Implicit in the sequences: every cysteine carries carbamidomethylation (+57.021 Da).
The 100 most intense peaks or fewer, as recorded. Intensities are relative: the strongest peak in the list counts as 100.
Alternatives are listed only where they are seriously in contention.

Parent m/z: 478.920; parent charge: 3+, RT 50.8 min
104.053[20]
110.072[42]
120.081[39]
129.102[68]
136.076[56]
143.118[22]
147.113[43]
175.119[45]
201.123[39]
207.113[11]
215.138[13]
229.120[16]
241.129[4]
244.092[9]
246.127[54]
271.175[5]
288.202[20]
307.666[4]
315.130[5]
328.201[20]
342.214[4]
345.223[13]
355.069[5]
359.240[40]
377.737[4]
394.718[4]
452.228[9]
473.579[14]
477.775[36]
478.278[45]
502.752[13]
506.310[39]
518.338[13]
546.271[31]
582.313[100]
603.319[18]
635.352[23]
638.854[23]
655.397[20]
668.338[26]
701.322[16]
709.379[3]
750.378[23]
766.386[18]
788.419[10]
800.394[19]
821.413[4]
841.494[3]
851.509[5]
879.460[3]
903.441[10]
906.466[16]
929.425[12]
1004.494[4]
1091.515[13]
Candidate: VTRQEADEFALR
Estimated probability: 90%
Also possible: none
Elemental formula: C61H99N19O21; Theoretical neutral mass: 1433.7263 Da; Bond coverage: 9 of 11; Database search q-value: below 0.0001; Source protein: 3-ketoacyl-CoA thiolase, mitochondrial (acaa-2, O45552); Species: Caenorhabditis elegans
Fragment matches: 175.119 is y1+; 359.240 is y3+; 120.081 is imm. F; 201.123 is b2+; 506.310 is y4+; 668.338 is y11++; 750.378 is y6+; 635.352 is y5+; 288.202 is y2+; 800.394 is b7+; 929.425 is b8+; 271.175 is y2-NH3+; 821.413 is y7+; 342.214 is y3-NH3+; 307.666 is b5++

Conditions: Species sampled: Caenorhabditis elegans. The digesting enzyme was trypsin. Instrument | Q Exactive.